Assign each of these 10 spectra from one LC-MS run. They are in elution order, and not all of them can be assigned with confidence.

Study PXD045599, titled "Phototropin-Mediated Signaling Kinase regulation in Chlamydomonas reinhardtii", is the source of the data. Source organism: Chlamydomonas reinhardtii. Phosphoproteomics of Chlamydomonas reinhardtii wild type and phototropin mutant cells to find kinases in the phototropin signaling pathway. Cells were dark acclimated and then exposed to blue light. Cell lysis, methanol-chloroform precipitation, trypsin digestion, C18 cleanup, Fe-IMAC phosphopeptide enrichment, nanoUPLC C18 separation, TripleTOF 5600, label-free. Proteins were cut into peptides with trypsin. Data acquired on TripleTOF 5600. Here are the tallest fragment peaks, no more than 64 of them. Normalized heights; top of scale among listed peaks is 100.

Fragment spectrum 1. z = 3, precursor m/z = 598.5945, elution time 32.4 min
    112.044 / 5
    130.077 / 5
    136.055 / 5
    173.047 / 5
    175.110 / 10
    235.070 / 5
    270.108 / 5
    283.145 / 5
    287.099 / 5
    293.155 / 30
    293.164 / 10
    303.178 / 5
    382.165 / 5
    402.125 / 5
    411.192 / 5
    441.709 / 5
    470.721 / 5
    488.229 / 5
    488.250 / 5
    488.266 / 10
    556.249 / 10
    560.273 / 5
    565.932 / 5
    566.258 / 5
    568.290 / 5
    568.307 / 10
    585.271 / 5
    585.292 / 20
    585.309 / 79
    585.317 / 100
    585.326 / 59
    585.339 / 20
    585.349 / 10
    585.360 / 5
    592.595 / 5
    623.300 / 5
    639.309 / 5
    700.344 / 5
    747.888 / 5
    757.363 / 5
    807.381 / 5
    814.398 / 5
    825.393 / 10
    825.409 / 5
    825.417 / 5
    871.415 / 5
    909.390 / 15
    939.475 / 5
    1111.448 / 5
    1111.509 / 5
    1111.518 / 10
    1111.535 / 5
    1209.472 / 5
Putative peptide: T(+79.97)TGRGPSADGGGDPGQQR 45% / TTGRGPS(+79.97)ADGGGDPGQQR 30% / TT(+79.97)GRGPSADGGGDPGQQR 15%
Same sequence; the site is what is uncertain.
Ion assignments for the first candidate: 303.178 (y2 +QR), 488.250 (y4 +GQ), 585.309 (y5 +P), 293.155 (y5²⁺), 700.344 (y6 +D), 757.363 (y7 +G), 871.415 (y9 +GG), 1209.472 (b13), 568.290 (y5-NH3), 639.309 (b7-H3PO4), 825.393 (b9-H3PO4), 441.709 (b10-H3PO4²⁺), 556.249 (b13-H3PO4²⁺), 565.932 (precursor-H3PO4³⁺), 592.595 (precursor-H2O³⁺), 270.108 (internal GDP), 287.099 (internal DGGG)

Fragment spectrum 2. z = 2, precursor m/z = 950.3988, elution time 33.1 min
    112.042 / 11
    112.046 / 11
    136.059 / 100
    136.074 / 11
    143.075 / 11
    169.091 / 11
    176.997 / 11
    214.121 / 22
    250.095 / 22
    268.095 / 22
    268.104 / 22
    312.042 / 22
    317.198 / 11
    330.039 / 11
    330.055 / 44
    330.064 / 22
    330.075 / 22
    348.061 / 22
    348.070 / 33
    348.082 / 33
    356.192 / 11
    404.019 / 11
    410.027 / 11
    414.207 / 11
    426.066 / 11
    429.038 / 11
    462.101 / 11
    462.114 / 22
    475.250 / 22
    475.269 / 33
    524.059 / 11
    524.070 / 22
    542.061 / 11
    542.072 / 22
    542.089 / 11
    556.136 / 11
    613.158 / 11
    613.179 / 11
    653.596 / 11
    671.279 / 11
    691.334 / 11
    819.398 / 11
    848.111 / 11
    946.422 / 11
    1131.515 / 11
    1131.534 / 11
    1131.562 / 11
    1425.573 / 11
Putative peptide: AAAAAEGEGEGS(+79.97)QTDGTAAR 90%
Ion assignments: 317.198 (y3 +AAR), 475.269 (y5 +GT), 691.334 (y7 +TD), 819.398 (y8 +Q), 214.121 (b3 +AAA), 356.192 (b5 +AA), 1131.515 (y12-H3PO4)

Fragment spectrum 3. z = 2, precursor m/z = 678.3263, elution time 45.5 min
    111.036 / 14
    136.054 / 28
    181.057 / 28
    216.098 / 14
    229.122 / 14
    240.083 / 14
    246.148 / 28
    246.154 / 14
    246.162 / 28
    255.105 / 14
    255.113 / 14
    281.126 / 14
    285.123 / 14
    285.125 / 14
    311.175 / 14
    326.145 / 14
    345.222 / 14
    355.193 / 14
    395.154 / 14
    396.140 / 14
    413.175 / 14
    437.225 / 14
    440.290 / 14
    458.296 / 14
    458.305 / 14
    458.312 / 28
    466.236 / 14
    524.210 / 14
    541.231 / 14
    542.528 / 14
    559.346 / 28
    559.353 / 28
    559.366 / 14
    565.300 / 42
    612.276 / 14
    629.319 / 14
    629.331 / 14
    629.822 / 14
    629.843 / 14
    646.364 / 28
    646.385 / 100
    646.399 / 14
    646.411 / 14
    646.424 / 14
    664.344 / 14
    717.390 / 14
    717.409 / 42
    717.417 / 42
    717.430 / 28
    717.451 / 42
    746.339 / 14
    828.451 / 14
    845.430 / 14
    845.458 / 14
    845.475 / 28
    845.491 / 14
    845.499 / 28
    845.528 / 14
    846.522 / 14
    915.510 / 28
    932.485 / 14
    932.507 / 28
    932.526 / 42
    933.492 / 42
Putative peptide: AGS(+79.97)QSQASTLVAR 50% / AGSQS(+79.97)QASTLVAR 50%
Same sequence; the site is what is uncertain.
Ion assignments for the first candidate: 246.154 (y2 +AR), 345.222 (y3 +V), 458.312 (y4 +L), 559.353 (y5 +T), 646.385 (y6 +S), 717.430 (y7 +A), 845.491 (y8 +Q), 932.507 (y9 +S), 828.451 (y8-NH3), 565.300 (y11-H3PO4²⁺), 326.145 (b4-H3PO4), 413.175 (b5-H3PO4), 541.231 (b6-H3PO4), 612.276 (b7-H3PO4), 629.331 (precursor-H3PO4²⁺)

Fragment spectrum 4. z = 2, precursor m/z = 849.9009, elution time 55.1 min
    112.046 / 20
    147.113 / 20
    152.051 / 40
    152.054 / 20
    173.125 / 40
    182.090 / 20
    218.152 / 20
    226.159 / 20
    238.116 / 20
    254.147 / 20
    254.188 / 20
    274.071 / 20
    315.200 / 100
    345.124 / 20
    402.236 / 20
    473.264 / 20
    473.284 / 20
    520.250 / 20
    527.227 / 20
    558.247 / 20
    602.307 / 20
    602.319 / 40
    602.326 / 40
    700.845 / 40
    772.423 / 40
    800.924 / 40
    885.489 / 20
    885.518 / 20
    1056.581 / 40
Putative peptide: S(+79.97)LAGSM(+15.99)GNLAVEASPAK 60% / SLAGS(+79.97)M(+15.99)GNLAVEASPAK 40%
Same sequence; the site is what is uncertain.
Ion assignments for the first candidate: 147.113 (y1 +K), 218.152 (y2 +A), 315.200 (y3 +P), 402.236 (y4 +S), 473.264 (y5 +A), 602.319 (y6 +E), 772.423 (y8 +AV), 885.518 (y9 +L), 1056.581 (y11 +GN), 602.307 (y12²⁺ +M(+15.99)), 700.845 (y15-H2O²⁺), 254.147 (b3-H3PO4)

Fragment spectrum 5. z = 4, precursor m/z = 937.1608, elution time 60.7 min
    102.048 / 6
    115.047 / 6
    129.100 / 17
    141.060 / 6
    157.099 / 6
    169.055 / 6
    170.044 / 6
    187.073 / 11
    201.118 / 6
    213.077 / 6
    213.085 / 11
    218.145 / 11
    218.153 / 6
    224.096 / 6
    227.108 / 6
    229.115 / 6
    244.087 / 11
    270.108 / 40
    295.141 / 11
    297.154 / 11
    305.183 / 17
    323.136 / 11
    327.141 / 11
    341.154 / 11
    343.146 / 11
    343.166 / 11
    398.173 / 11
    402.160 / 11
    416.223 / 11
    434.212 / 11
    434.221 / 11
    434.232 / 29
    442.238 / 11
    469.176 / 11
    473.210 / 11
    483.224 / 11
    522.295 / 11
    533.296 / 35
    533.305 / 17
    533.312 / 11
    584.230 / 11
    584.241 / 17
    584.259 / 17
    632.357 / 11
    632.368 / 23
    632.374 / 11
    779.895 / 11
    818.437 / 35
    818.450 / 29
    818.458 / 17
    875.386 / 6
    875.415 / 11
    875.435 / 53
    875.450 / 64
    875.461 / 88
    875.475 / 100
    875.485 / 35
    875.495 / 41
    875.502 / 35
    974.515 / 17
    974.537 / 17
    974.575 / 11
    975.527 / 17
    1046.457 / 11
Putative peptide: KAAGGHNVGYES(+79.97)DDS(+79.97)NAGQGLPDGAGGEVGGEVVESAK 25% / KAAGGHNVGY(+79.97)ESDDS(+79.97)NAGQGLPDGAGGEVGGEVVESAK 15% / KAAGGHNVGY(+79.97)ES(+79.97)DDSNAGQGLPDGAGGEVGGEVVESAK 15%
Same sequence; the site is what is uncertain.
Ion assignments for the first candidate: 218.153 (y2 +AK), 305.183 (y3 +S), 434.221 (y4 +E), 533.296 (y5 +V), 632.357 (y6 +V), 818.437 (y8 +GE), 875.450 (y9 +G), 974.515 (y10 +V)

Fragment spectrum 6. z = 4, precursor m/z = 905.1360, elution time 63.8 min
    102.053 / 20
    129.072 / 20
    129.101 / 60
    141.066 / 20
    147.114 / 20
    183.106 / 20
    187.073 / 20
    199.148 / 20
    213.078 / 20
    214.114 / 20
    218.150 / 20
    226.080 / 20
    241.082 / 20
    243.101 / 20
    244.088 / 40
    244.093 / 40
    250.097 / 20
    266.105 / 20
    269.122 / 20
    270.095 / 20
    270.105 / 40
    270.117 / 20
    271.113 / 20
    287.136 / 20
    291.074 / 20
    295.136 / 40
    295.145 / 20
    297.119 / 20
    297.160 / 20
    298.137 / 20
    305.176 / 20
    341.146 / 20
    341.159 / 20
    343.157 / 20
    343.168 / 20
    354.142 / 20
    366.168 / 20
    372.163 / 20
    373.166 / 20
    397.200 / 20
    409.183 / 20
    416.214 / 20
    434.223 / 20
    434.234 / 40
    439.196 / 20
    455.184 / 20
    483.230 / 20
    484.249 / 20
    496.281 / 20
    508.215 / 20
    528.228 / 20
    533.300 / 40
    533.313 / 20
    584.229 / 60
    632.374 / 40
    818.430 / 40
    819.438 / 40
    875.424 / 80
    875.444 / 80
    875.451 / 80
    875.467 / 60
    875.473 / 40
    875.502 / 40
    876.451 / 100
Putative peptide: AAGGHNVGY(+79.97)ES(+79.97)DDSNAGQGLPDGAGGEVGGEVVESAK 25% / AAGGHNVGY(+79.97)ESDDS(+79.97)NAGQGLPDGAGGEVGGEVVESAK 20% / AAGGHNVGYES(+79.97)DDS(+79.97)NAGQGLPDGAGGEVGGEVVESAK 15%
Same sequence; the site is what is uncertain.
Ion assignments for the first candidate: 147.114 (y1 +K), 218.150 (y2 +A), 305.176 (y3 +S), 434.223 (y4 +E), 533.300 (y5 +V), 818.430 (y8 +GEV), 875.444 (y9 +G), 129.101 (y1-H2O), 416.214 (y4-H2O), 295.145 (b7-H2O²⁺), 819.438 (y8 M+1)

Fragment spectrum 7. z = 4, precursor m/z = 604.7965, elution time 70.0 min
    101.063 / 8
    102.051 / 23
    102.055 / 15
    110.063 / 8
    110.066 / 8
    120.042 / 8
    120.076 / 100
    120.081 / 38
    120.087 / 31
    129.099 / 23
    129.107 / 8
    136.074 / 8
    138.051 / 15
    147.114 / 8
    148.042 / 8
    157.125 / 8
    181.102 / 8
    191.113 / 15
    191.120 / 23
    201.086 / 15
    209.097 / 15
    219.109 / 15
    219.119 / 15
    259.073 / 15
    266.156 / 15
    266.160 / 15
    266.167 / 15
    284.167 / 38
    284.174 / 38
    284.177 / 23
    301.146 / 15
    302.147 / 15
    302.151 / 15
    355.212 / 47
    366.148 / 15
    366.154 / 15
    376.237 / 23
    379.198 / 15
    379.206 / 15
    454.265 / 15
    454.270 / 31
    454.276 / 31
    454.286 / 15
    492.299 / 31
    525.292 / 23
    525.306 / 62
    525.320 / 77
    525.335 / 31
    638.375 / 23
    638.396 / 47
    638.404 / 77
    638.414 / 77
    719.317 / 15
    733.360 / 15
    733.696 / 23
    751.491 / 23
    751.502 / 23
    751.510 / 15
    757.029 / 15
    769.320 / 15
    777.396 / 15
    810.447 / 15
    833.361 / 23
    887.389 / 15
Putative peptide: FAM(+15.99)ESYFKGDSGEAELLAVAHK 90%
Ion assignments: 147.114 (y1 +K), 284.174 (y2 +H), 355.212 (y3 +A), 454.276 (y4 +V), 525.320 (y5 +A), 638.396 (y6 +L), 751.491 (y7 +L), 733.360 (y20³⁺), 757.029 (y21³⁺ +A), 219.109 (b2 +FA), 366.148 (b3 +M(+15.99)), 833.361 (b15²⁺), 302.151 (b3-CH4SO), 191.120 (a2), 102.055 (immonium E), 120.081 (immonium F), 136.074 (immonium Y), 733.696 (y20³⁺ M+1)

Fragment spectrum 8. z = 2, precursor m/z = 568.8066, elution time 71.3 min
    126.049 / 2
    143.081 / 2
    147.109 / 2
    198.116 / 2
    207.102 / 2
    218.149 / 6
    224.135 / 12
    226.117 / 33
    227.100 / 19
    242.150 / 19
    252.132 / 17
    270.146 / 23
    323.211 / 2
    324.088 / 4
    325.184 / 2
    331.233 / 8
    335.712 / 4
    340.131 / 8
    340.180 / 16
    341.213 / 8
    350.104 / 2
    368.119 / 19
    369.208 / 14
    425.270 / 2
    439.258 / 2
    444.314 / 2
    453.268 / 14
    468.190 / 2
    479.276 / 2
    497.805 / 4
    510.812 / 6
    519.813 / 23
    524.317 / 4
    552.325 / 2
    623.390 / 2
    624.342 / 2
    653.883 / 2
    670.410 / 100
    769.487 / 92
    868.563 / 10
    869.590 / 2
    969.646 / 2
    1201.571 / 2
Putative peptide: S(+79.97)TVVPELLAK 80% / ST(+79.97)VVPELLAK 20%
Same sequence; the site is what is uncertain.
Ion assignments for the first candidate: 218.149 (y2 +AK), 331.233 (y3 +L), 444.314 (y4 +L), 670.410 (y6 +PE), 335.712 (y6²⁺), 769.487 (y7 +V), 868.563 (y8 +V), 368.119 (b3 +S(+79.97)TV), 270.146 (b3-H3PO4), 369.208 (b4-H3PO4), 340.131 (a3), 519.813 (precursor-H3PO4²⁺), 227.100 (internal PE), 453.268 (internal PELL)

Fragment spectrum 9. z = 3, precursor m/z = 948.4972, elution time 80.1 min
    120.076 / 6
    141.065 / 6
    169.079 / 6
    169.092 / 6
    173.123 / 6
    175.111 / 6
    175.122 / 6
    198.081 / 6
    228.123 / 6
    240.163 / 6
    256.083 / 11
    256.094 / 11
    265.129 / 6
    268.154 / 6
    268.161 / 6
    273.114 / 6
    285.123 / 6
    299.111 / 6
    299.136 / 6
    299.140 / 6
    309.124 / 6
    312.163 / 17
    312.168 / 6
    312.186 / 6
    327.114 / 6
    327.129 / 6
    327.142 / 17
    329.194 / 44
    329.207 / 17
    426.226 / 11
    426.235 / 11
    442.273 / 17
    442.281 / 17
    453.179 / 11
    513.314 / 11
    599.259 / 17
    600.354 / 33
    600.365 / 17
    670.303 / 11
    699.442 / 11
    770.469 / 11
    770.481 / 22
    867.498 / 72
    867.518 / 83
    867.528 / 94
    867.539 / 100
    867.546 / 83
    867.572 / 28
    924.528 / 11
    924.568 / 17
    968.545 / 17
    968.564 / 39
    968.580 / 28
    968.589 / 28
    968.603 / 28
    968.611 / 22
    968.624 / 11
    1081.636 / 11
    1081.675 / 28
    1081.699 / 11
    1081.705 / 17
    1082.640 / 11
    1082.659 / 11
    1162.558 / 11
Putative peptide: ADSAGSGAAGLRPSAS(+79.97)VNLLTPAVSAIPGR 35% / ADSAGSGAAGLRPS(+79.97)ASVNLLTPAVSAIPGR 20% / ADSAGS(+79.97)GAAGLRPSASVNLLTPAVSAIPGR 20% / ADS(+79.97)AGSGAAGLRPSASVNLLTPAVSAIPGR 15%
Same sequence; the site is what is uncertain.
Ion assignments for the first candidate: 175.122 (y1 +R), 329.194 (y3 +PG), 442.281 (y4 +I), 513.314 (y5 +A), 600.354 (y6 +S), 867.498 (y9 +PAV), 968.545 (y10 +T), 1081.636 (y11 +L), 312.168 (y3-NH3), 256.094 (b3-H2O), 327.129 (b4-H2O)

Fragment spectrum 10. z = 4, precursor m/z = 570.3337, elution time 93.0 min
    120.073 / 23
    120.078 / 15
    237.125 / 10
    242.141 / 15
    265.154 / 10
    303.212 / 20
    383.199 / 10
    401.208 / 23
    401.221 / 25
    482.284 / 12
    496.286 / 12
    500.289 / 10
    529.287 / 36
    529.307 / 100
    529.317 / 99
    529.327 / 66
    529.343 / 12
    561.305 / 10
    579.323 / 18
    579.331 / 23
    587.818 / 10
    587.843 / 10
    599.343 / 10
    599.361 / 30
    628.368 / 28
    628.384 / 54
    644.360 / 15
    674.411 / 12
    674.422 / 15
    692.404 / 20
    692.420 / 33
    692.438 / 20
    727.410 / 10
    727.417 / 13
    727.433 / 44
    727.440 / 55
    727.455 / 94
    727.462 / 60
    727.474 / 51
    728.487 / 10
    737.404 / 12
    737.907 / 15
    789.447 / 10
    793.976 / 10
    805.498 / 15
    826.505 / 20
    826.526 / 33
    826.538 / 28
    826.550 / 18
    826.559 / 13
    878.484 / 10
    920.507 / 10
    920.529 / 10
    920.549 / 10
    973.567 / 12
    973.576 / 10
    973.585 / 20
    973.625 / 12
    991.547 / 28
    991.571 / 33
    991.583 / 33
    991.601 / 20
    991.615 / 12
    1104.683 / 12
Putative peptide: IQVHTLLDALNSFVVVPERK 99%
Ion assignments: 303.212 (y2 +RK), 529.307 (y4 +PE), 265.154 (y4²⁺), 628.384 (y5 +V), 727.440 (y6 +V), 826.505 (y7 +V), 973.585 (y8 +F), 587.843 (y10²⁺ +NS), 737.404 (y13²⁺ +DAL), 579.323 (b5), 692.404 (b6 +L), 805.498 (b7 +L), 920.529 (b8 +D), 991.547 (b9 +A), 496.286 (b9²⁺), 561.305 (b5-H2O), 674.411 (b6-H2O), 644.360 (b12-H2O²⁺), 737.907 (y13²⁺ M+1)